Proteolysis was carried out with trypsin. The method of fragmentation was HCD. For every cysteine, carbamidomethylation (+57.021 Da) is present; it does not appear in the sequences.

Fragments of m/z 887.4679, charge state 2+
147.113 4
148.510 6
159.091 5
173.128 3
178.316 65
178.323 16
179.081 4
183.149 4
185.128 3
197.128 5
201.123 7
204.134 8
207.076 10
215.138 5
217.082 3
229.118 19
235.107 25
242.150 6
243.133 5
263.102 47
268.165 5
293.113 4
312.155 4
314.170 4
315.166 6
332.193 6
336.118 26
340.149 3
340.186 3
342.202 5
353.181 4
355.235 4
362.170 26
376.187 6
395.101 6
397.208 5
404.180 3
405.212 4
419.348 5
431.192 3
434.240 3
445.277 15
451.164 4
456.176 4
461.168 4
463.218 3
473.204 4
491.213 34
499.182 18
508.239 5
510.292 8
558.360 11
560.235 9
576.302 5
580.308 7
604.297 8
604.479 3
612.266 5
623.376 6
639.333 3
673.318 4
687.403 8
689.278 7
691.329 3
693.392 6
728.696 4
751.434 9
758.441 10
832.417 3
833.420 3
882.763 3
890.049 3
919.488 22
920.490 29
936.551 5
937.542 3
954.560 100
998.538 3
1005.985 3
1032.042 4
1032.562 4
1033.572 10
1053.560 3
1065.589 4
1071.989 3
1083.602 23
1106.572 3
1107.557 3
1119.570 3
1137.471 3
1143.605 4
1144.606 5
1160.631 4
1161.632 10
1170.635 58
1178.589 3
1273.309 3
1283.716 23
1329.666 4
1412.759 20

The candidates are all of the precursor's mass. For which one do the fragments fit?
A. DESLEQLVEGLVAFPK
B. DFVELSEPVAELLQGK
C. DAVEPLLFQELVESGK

It's B: DFVELSEPVAELLQGK.

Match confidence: 0.99
Peaks accounted for: 954.560 is y9, 1170.635 is y11, 263.102 is b2, 491.213 is b4, 362.170 is b3, 235.107 is a2, 1083.602 is y10, 1283.716 is y12, 1412.759 is y13, 229.118 is internal-VE, 445.277 is y4, 558.360 is y5, 758.441 is y7, 604.297 is b5, 204.134 is y2, 510.292 is internal-PVAEL, 687.403 is y6, 201.123 is internal-LS, 315.166 is y3-17, 623.376 is internal-PVAELL, 332.193 is y3, 376.187 is internal-FVE, 242.150 is internal-LQ, 397.208 is internal-EPVA, 243.133 is internal-EL, 268.165 is internal-PVA, 215.138 is internal-EL-28, 936.551 is y9-18, 576.302 is a5, 197.128 is internal-PV, 342.202 is internal-VEL, 314.170 is internal-AEL, 355.235 is internal-LLQ, 1065.589 is y10-18, 473.204 is b4-18, 147.113 is y1, 673.318 is b6-18, 1329.666 is b12, 463.218 is a4, 173.128 is internal-LS-28, 691.329 is b6, 937.542 is y9-17, 217.082 is internal-SE